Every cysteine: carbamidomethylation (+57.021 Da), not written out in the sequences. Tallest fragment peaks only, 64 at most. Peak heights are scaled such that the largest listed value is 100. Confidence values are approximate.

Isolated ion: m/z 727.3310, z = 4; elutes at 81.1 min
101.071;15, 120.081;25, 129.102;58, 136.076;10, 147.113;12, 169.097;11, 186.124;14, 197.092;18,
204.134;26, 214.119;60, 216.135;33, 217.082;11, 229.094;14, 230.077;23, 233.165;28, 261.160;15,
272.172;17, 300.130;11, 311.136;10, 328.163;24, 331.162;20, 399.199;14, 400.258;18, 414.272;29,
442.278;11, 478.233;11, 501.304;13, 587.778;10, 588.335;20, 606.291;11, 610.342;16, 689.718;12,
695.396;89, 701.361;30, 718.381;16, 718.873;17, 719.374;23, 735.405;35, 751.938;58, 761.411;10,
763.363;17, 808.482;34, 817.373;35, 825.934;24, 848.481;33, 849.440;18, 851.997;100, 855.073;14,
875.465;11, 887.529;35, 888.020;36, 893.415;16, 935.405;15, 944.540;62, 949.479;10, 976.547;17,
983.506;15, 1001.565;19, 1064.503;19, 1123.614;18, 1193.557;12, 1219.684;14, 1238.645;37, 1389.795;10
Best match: NDNIYDELQKHDREEEDSPAFWR
Probability: 60%
Precursor neutral mass: 2905.295 Da
Marked peaks: 101.071 (immonium Q); 120.081 (immonium F); 136.076 (immonium Y); 230.077 (b2); 817.373 (y19³⁺); 855.073 (y20³⁺)
Apparently also in the isolation window: SKDFQLFSSPLGK, 2+, precursor 727.39. Ions: 147.113 (y1); 204.134 (y2); 216.135 (b2); 331.162 (b3); 414.272 (y4); 478.233 (b4); 501.304 (y5); 588.335 (y6); 606.291 (b5); 719.374 (b6); 735.405 (y7); 976.547 (y9); 1123.614 (y10); 1238.645 (y11)

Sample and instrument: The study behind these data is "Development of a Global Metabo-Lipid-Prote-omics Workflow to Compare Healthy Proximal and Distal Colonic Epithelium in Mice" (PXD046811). Sampled organism(s): Mus musculus. The sample: genotype: wild type; health: healthy. The sample was digested using trypsin. Measured on Q Exactive HF-X (HCD).